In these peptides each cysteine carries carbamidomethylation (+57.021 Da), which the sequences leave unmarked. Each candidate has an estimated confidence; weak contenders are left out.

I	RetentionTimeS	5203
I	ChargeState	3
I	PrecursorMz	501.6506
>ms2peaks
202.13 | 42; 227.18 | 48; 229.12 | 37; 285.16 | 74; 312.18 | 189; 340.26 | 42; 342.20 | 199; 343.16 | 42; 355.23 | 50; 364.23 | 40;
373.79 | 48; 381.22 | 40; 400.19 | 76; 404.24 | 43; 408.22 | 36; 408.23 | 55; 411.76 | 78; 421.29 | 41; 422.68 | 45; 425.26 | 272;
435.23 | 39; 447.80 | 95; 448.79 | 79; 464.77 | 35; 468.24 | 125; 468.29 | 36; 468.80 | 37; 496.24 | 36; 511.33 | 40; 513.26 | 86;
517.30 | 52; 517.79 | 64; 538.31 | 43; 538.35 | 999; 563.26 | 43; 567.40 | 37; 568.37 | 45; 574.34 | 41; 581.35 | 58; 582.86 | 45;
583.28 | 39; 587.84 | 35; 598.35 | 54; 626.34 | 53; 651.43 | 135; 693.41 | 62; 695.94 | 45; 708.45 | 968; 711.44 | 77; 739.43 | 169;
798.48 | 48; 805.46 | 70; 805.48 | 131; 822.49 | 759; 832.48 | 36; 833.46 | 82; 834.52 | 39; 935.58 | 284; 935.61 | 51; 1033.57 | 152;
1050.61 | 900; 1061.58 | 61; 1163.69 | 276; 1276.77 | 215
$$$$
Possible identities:
- LIILDLNGLLIHR | 99%
PTMs: none; Molecular formula: C70H123N19O17; Mass error: -3.0 ppm; Matched intensity: 74%; Residues whose order the peaks leave open: H12-R13
Matched peaks:
312.18: y2
425.26: y3
538.35: y4
651.43: y5
708.45: y6
822.49: y7
411.76: y7²⁺
935.58: y8
468.29: y8²⁺
1050.61: y9
1163.69: y10
1276.77: y11
227.18: b2
340.26: b3
568.37: b5
408.23: y3-NH3
805.48: y7-NH3
1033.57: y9-NH3
517.30: y9-NH3²⁺
834.52: b8-H2O
229.12: int. LD
285.16: int. LNG
342.20: int. ILD
343.16: int. DLN
400.19: int. DLNG

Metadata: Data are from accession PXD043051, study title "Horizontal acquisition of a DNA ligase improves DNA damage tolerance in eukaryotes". Taxon: Adineta vaga. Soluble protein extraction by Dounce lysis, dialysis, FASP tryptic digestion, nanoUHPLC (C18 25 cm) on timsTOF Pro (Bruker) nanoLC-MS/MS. Recorded for this sample: material: whole animal soluble protein extract. The proteins were cleaved with trypsin. Recorded on timsTOF Pro.